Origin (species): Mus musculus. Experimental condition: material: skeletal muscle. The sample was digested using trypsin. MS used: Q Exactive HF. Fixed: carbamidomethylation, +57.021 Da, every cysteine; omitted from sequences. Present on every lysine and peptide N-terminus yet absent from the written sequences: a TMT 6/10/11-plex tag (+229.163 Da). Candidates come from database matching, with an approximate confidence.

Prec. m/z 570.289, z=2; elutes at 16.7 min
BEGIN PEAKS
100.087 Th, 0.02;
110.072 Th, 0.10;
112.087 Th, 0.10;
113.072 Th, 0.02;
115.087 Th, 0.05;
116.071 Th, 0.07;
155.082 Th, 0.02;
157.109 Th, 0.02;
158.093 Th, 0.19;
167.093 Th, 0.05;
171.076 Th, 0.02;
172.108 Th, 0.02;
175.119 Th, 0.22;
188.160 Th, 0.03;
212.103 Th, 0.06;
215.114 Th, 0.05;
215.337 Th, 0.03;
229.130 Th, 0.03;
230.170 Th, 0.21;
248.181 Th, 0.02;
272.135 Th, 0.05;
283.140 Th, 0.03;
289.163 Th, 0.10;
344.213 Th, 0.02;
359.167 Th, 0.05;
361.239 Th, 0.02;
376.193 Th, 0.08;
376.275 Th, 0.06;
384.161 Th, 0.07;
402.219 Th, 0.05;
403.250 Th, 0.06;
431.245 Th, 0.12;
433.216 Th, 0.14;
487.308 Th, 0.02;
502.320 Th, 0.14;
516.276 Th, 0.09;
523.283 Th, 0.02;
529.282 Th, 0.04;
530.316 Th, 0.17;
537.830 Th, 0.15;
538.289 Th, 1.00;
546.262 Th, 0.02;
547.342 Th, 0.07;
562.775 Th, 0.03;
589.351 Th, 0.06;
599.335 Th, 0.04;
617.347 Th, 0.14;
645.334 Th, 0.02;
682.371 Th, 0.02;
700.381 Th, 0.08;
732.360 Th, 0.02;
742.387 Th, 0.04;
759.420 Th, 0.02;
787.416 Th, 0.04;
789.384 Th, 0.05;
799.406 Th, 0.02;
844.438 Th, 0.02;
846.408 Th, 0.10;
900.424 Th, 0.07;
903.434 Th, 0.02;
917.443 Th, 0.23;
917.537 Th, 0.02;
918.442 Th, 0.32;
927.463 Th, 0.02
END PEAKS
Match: GGSVSM[Oxidation]SGGR
Confidence: 0.99
Other possibilities: none close
Modified residues: oxidation on M6
Explained intensity: 58%
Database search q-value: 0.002
Protein's organism: Mus musculus
Neutral mass: 1138.563 Da
Order not fixed by the main ion series: G1-G2
Labelled peaks: 112.09 (immonium R-NH3) | 157.11 (y(1)-H2O) | 158.09 (y(1)-NH3) | 175.12 (y(1)) | 215.11 (y(2)-NH3) | 230.17 (tag ion) | 272.14 (y(3)-NH3) | 289.16 (y(3)) | 344.21 (b(2)) | 359.17 (y(4)-NH3) | 376.19 (y(4)) | 403.25 (a(3)) | 431.25 (b(3)) | 502.32 (a(4)) | 530.32 (b(4)) | 538.29 (p-CH4SO 2+) | 546.26 (y(6)-CH4SO) | 589.35 (a(5)) | 599.34 (b(5)-H2O) | 617.35 (b(5)) | 645.33 (y(7)-CH4SO) | 700.38 (b(6)-CH4SO) | 732.36 (y(8)-CH4SO) | 787.42 (b(7)-CH4SO) | 789.38 (y(9)-CH4SO) | 844.44 (b(8)-CH4SO)